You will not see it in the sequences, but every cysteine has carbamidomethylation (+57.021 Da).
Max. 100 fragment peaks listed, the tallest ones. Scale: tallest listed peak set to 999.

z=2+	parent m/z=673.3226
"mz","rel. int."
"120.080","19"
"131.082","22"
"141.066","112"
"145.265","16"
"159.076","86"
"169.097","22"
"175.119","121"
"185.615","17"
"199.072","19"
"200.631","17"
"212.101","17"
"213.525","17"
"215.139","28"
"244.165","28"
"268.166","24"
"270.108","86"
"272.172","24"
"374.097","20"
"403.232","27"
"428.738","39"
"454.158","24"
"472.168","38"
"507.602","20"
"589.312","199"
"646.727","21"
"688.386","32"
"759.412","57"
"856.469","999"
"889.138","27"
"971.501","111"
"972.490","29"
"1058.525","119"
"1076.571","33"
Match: GTESDPAVWLDR
Match probability: 99%
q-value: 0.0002
Taxon: Trichoplusia ni
Measured neutral mass: 1344.631 Da
What each peak is: {"y1 +R": 175.119, "y3 +LD": 403.232, "y4 +W": 589.312, "y5 +V": 688.386, "y6 +A": 759.412, "y7 +P": 856.469, "y7^2": 428.738, "y8 +D": 971.501, "y9 +S": 1058.525, "b2 +GT": 159.076, "b2-H2O": 141.066, "b3-H2O": 270.108, "b5-H2O": 472.168, "a2": 131.082, "internal-PA": 169.097, "internal-PAV": 268.166}

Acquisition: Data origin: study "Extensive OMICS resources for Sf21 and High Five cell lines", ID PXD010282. Organisms in this study: Spodoptera frugiperda and Trichoplusia ni. Conditions of this sample: strain: High Five; material: cells; extract: tryptic peptides, high pH reversed-phase prefractionated; method: MaxQuant Andromeda peak list, HCD FTMS. Proteolysis was carried out with trypsin. Fragment peaks have been charge-reduced to 1+ wherever their charge could be determined.